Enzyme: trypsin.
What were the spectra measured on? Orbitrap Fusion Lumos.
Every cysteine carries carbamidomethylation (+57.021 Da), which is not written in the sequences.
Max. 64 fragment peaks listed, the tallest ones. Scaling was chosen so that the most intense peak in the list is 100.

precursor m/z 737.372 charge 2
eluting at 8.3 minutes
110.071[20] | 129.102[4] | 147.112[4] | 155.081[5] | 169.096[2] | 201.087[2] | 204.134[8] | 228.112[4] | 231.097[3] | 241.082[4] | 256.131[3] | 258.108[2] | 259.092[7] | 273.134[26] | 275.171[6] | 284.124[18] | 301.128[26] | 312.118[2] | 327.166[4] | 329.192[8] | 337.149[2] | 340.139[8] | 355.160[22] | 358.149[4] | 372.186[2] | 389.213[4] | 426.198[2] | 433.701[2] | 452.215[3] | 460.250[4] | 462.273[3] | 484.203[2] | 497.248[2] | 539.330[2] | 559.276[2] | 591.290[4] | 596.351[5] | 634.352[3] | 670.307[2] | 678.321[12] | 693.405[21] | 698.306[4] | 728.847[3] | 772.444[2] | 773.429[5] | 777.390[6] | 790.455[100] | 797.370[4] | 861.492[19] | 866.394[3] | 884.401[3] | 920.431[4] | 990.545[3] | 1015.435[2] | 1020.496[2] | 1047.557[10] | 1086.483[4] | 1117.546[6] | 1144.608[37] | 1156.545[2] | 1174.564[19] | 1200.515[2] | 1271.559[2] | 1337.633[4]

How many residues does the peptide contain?
15 residues.

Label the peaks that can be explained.
  329.192 y3
  539.330 y5
  596.351 y6
  693.405 y7
  790.455 y8
  861.492 y9
  1047.557 y11
  1144.608 y12
  259.092 b2
  484.203 b5
  773.429 y8-NH3
  241.082 b2-H2O
  312.118 b3-H2O
  231.097 a2
  155.081 internal PG
  169.096 internal AP
  201.087 internal EA
  258.108 internal GEA
  284.124 internal PGE
  355.160 internal EAPG
  452.215 internal PGEAP
  462.273 internal PPGPL

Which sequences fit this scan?
EEAPGEAPPGPLPGR, very high, 99%

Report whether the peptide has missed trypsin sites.
No.

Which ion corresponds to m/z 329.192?
The peak at m/z 329.192 is the ion y3, which here means the last 3 residues (PGR), charge 1+.

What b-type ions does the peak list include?
b2 and b5.

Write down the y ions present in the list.
y3, y5, y6, y7, y8, y9, y11 and y12.